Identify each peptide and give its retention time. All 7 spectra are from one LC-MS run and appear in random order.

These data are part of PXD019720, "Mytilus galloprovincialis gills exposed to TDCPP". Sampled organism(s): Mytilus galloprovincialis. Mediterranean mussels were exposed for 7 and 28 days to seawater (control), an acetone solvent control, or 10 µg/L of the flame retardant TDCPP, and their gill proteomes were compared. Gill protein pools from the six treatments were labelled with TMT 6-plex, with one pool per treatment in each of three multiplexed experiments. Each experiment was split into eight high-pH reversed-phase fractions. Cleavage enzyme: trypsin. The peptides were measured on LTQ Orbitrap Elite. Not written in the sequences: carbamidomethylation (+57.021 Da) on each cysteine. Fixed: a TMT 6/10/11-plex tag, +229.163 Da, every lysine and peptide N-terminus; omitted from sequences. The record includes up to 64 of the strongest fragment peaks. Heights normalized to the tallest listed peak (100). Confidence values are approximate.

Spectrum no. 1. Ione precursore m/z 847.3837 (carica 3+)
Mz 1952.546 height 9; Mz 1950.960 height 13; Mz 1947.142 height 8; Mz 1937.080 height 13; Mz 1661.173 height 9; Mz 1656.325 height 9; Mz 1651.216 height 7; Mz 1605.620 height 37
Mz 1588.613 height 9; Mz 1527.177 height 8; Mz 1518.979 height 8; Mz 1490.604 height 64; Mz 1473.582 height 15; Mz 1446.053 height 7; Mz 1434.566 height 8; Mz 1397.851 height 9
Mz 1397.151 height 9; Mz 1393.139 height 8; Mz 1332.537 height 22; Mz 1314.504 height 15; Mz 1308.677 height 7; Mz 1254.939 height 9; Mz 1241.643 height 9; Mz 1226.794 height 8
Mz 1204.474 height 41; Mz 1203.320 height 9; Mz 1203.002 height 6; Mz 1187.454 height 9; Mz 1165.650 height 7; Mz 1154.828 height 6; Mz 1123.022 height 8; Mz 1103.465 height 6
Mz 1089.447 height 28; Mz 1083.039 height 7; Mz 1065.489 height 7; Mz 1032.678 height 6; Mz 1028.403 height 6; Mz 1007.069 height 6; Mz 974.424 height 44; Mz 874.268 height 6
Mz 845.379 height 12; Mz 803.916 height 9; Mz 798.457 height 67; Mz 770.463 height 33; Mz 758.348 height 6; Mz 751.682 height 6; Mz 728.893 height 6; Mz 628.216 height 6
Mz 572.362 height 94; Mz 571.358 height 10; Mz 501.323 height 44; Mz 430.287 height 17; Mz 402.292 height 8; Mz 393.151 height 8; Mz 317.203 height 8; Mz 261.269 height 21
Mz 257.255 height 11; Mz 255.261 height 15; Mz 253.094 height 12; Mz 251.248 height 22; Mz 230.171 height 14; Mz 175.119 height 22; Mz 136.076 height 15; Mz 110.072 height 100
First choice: SLAAPEHDGTQDDESYQYER
ID confidence: very strong, 99%
What each peak is: 110.072 (immonium H), 136.076 (immonium Y), 175.119 (y1), 230.171 (whole tag), 253.094 (int. HD), 317.203 (b1), 402.292 (a2), 430.287 (b2), 501.323 (b3), 572.362 (b4), 758.348 (y5), 770.463 (a6), 798.457 (b6), 845.379 (y6), 974.424 (y7), 1089.447 (y8), 1103.465 (y19-18^2), 1187.454 (y9-17), 1204.474 (y9), 1332.537 (y10), 1473.582 (y12-17), 1490.604 (y12), 1588.613 (y13-17), 1605.620 (y13)
Eluted at 82.7 min

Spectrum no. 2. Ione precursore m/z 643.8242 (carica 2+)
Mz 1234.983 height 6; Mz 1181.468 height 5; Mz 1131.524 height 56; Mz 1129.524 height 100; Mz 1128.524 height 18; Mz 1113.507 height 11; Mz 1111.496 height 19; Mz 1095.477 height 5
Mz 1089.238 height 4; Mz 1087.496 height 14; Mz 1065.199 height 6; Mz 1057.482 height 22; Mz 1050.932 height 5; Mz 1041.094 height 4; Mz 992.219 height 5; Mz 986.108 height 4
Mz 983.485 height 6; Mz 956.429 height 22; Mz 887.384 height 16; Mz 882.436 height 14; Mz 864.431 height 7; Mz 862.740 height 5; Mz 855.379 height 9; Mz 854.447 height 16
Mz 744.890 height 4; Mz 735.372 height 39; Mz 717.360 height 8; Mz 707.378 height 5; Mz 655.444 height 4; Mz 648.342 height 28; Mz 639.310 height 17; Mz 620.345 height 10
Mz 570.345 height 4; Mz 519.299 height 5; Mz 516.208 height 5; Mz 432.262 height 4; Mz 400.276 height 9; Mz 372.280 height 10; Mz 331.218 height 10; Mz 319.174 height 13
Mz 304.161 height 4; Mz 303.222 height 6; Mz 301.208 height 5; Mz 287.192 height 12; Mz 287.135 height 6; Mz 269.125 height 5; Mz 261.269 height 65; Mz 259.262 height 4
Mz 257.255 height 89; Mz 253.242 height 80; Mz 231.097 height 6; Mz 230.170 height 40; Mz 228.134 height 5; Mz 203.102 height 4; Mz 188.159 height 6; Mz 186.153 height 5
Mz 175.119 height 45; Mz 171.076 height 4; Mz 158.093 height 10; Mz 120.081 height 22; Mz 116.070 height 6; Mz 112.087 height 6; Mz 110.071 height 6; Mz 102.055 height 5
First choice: TTSESFTER
ID confidence: very strong, 99%
What each peak is: 102.055 (immonium E), 112.087 (immonium R-17), 120.081 (immonium F), 158.093 (y1-17), 175.119 (y1), 230.170 (whole tag), 287.135 (y2-17), 303.222 (a1), 304.161 (y2), 331.218 (b1), 432.262 (b2), 519.299 (b3), 620.345 (a4), 639.310 (y5), 648.342 (b4), 707.378 (a5), 717.360 (b5-18), 735.372 (b5), 854.447 (a6), 855.379 (y7), 864.431 (b6-18), 882.436 (b6), 956.429 (y8), 983.485 (b7)
Eluted at 55.4 min

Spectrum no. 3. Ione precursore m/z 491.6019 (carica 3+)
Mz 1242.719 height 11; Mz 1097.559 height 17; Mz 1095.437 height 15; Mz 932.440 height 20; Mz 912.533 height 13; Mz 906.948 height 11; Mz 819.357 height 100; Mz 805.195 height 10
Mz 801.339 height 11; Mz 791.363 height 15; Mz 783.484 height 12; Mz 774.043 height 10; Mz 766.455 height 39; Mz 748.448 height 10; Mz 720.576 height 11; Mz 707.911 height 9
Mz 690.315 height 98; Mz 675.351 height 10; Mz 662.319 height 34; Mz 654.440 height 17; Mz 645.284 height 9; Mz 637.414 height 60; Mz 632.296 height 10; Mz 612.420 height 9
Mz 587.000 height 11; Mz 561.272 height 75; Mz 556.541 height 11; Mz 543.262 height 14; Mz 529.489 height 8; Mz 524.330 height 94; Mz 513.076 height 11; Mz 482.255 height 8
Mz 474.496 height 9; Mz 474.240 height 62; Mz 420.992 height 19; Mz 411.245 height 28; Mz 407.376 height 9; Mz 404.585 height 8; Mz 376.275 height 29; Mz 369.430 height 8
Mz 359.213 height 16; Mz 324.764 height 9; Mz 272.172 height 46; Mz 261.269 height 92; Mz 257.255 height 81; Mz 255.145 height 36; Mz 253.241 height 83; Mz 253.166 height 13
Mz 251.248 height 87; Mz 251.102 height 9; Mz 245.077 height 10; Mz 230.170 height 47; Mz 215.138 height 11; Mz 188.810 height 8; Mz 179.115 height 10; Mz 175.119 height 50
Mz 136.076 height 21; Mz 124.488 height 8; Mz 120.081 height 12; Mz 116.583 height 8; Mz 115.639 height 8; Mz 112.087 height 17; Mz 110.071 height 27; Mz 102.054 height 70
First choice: EDSEELLRPR
ID confidence: very strong, 99%
What each peak is: 102.054 (immonium E), 112.087 (immonium R-17), 175.119 (y1), 230.170 (whole tag), 255.145 (y2-17), 272.172 (y2), 359.213 (b1), 411.245 (y3-17), 474.240 (b2), 524.330 (y4-17), 543.262 (b3-18), 561.272 (b3), 637.414 (y5-17), 654.440 (y5), 662.319 (a4), 690.315 (b4), 766.455 (y6-17), 783.484 (y6), 791.363 (a5), 801.339 (b5-18), 819.357 (b5), 912.533 (y7), 932.440 (b6), 1097.559 (y9-17)
Eluted at 74.2 min

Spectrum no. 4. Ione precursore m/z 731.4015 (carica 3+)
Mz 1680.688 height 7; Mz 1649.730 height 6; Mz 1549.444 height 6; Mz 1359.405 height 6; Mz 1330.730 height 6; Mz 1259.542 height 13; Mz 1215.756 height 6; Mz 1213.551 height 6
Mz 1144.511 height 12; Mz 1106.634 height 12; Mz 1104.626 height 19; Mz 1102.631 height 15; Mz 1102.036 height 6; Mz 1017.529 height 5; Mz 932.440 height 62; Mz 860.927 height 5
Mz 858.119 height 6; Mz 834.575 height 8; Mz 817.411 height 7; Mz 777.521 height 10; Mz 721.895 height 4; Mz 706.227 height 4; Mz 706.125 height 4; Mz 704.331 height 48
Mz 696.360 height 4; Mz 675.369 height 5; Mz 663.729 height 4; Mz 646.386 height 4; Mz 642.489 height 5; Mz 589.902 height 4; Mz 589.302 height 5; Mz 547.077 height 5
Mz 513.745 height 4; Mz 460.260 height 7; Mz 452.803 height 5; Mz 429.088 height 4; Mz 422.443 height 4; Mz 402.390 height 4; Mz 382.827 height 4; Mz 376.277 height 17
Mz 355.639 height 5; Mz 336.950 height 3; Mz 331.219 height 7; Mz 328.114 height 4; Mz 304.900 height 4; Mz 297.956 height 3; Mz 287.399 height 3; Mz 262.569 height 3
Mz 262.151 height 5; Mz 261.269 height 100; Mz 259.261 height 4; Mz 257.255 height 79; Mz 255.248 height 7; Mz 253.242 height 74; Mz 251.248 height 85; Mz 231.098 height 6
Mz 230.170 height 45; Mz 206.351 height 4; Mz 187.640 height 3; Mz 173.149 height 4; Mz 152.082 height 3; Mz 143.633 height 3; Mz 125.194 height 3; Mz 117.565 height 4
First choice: TEEDIDPDDVTKK
ID confidence: very strong, 99%
What each peak is: 230.170 (whole tag), 328.114 (int. DPD), 331.219 (b1), 376.277 (y1), 460.260 (b2), 589.302 (b3), 704.331 (b4), 817.411 (b5), 834.575 (y3), 932.440 (b6), 1144.511 (b8), 1259.542 (b9)
Eluted at 100.9 min

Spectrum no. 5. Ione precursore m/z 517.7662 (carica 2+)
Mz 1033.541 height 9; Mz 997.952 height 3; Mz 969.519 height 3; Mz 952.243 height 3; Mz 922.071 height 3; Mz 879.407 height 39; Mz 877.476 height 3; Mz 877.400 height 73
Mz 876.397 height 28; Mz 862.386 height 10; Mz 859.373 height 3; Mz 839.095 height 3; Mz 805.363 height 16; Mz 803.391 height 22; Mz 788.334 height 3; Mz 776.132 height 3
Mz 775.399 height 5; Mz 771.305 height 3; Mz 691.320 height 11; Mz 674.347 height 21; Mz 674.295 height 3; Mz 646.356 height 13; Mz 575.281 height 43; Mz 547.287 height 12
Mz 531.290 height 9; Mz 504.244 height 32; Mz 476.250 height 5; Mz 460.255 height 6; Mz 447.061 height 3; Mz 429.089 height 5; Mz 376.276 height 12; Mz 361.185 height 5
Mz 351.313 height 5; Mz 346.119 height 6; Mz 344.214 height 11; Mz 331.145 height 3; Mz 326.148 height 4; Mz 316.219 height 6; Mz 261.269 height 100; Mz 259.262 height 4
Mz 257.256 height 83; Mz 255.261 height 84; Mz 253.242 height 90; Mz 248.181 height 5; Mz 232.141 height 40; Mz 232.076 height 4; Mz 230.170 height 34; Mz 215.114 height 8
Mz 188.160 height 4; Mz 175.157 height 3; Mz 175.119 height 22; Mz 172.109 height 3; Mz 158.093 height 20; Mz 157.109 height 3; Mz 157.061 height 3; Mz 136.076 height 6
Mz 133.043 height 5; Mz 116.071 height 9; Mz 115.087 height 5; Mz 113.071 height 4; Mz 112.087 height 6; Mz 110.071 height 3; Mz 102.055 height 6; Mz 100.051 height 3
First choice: NCAVEGR
ID confidence: very strong, 99%
What each peak is: 102.055 (immonium E), 112.087 (immonium R-17), 133.043 (immonium C(cam)), 157.109 (y1-18), 158.093 (y1-17), 175.119 (y1), 215.114 (y2-17), 230.170 (whole tag), 232.141 (y2), 316.219 (a1), 331.145 (int. CAV), 344.214 (b1), 361.185 (y3), 460.255 (y4), 476.250 (a2), 504.244 (b2), 531.290 (y5), 547.287 (a3), 575.281 (b3), 646.356 (a4), 674.295 (y6-17), 674.347 (b4), 691.320 (y6), 775.399 (a5), 803.391 (b5)
Eluted at 25.7 min

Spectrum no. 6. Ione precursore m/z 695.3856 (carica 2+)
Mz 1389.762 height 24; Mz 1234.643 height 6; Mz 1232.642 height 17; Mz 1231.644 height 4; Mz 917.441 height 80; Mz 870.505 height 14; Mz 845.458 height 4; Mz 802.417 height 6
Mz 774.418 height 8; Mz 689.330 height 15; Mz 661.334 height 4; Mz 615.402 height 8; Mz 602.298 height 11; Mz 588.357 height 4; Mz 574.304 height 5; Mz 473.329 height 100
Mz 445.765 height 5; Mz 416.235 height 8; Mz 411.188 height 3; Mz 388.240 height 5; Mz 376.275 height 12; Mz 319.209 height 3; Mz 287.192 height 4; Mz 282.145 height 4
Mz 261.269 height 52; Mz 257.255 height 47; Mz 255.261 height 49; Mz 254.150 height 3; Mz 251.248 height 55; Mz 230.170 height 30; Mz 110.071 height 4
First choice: GEGESIDPK
ID confidence: very strong, 99%
What each peak is: 230.170 (whole tag), 287.192 (b1), 376.275 (y1), 388.240 (a2), 416.235 (b2), 473.329 (y2), 574.304 (a4), 588.357 (y3), 602.298 (b4), 661.334 (a5), 689.330 (b5), 774.418 (a6), 802.417 (b6), 917.441 (b7), 1389.762 (parent)
Eluted at 71.7 min

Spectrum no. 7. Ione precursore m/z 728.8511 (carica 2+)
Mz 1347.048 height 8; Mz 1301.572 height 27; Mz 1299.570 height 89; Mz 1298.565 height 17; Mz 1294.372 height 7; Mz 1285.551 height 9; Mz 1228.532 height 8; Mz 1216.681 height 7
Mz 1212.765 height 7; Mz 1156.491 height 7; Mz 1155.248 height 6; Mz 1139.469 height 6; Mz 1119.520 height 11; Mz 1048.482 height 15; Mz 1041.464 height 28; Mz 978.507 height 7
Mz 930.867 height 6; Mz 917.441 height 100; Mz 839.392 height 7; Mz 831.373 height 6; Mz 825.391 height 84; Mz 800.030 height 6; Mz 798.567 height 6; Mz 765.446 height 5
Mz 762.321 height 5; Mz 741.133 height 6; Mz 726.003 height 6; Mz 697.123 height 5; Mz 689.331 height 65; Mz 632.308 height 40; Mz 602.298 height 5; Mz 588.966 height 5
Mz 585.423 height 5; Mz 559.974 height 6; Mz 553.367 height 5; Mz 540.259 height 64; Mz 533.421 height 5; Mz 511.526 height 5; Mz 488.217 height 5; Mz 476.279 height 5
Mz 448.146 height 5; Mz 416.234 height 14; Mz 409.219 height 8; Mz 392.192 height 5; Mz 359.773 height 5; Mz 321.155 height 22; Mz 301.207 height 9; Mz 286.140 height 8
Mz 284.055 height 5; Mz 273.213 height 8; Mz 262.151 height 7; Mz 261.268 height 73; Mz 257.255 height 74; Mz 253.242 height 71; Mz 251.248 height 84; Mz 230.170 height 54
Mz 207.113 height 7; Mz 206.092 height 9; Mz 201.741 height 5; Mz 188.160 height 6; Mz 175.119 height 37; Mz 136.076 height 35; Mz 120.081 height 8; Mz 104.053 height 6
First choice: ADTDGIDMAYR
ID confidence: very strong, 99%
What each peak is: 104.053 (immonium M), 136.076 (immonium Y), 175.119 (y1), 230.170 (whole tag), 273.213 (a1), 286.140 (int. DGI), 301.207 (b1), 321.155 (y2-17), 392.192 (y3-17), 409.219 (y3), 416.234 (b2), 540.259 (y4), 632.308 (b4), 689.331 (b5), 825.391 (y7), 917.441 (b7), 1041.464 (y9), 1048.482 (b8), 1119.520 (b9), 1139.469 (y10-17), 1156.491 (y10)
Eluted at 102.3 min